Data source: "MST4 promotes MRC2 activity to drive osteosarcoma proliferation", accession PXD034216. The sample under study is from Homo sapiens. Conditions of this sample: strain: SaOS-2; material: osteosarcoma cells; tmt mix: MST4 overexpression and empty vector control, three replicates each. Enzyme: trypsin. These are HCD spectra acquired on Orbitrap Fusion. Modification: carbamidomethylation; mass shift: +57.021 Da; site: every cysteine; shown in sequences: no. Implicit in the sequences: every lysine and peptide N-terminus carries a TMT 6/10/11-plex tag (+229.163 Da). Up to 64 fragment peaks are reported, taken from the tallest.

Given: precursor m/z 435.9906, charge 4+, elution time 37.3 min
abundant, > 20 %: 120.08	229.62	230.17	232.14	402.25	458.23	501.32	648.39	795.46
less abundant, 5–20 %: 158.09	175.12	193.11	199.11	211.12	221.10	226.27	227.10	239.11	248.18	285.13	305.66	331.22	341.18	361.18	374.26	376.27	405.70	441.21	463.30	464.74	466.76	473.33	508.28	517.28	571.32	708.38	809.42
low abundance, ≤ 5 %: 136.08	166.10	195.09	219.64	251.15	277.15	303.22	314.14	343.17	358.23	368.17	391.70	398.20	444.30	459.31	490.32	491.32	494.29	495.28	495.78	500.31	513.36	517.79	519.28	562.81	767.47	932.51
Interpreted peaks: 175.12 (y1 +R); 232.14 (y2 +G); 361.18 (y3 +E); 458.23 (y4 +P); 229.62 (y4++); 571.32 (y5 +L); 708.38 (y6 +H); 809.42 (y7 +T); 331.22 (b1 +T); 402.25 (b2 +A); 501.32 (b3 +V); 648.39 (b4 +F); 795.46 (b5 +F); 932.51 (b6 +H); 466.76 (b6++); 517.28 (b7++ +T); 158.09 (y1-NH3); 343.17 (y3-H2O); 441.21 (y4-NH3); 464.74 (y8-H2O++); 508.28 (b7-H2O++); 303.22 (a1); 374.26 (a2); 473.33 (a3); 199.11 (internal-PE-CO); 211.12 (internal-HT-CO); 221.10 (internal-HT-H2O); 227.10 (internal-PE); 239.11 (internal-HT); 251.15 (internal-HL); 285.13 (internal-FH); 120.08 (Imm-F); 230.17 (tag ion)
Peptide candidates:
1) TAVFFHTHLPEGR - almost certain, 99%
Monoisotopic mass: 1739.9310 Da; Backbone bonds with an ion: 12 of 12; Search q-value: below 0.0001; Source protein: GPI alpha-1,2-mannosyltransferase 3 (PIGB, Q92521); Neutral mass: 1739.933 Da; Residues the ladder does not order: none